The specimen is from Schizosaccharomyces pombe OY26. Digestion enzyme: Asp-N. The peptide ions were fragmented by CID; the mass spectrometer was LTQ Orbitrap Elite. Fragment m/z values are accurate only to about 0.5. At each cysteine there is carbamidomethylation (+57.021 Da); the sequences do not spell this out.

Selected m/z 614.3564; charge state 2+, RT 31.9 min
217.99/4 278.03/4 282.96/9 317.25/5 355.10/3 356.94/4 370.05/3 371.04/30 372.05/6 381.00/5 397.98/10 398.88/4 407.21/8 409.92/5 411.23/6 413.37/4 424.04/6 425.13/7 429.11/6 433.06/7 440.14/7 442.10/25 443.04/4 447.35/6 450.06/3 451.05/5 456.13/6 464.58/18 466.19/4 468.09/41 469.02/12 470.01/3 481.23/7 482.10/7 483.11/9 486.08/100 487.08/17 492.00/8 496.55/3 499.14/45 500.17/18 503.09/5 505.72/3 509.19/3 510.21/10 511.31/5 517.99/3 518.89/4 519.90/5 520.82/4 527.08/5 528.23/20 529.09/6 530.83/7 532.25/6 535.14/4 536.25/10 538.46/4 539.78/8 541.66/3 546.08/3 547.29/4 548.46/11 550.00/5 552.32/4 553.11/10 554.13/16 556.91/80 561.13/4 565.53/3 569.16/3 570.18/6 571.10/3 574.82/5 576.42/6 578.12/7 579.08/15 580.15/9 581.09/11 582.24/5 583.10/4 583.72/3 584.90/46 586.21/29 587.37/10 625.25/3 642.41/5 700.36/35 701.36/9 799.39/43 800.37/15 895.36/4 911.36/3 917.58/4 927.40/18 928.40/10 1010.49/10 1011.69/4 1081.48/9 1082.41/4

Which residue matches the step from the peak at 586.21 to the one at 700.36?
The step is 114.15; asparagine (N) has residue mass 114.04 and matches it.

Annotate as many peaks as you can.
y2 (217.99) | y3 (317.25) | y6 (586.21) | y7 (700.36) | y8 (799.39) | y9 (927.40) | y11++ (556.91) | b4 (429.11) | b5 (528.23) | b6 (642.41) | b9 (911.36) | b10 (1010.49) | b11 (1081.48) | b4-H2O (411.23) | b5-H2O (510.21) | b6-NH3 (625.25) | b5 isotope (529.09) | y6 isotope (587.37) | y7 isotope (701.36) | y8 isotope (800.37) | y9 isotope (928.40) | b10 isotope (1011.69) | b11 isotope (1082.41)

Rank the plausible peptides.
DGKKVNPTAVAK - 0.90; DLAERGVIQKV - 0.05

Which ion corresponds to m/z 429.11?
m/z 429.11: b4, the first 4 residues (DGKK), charge 1+.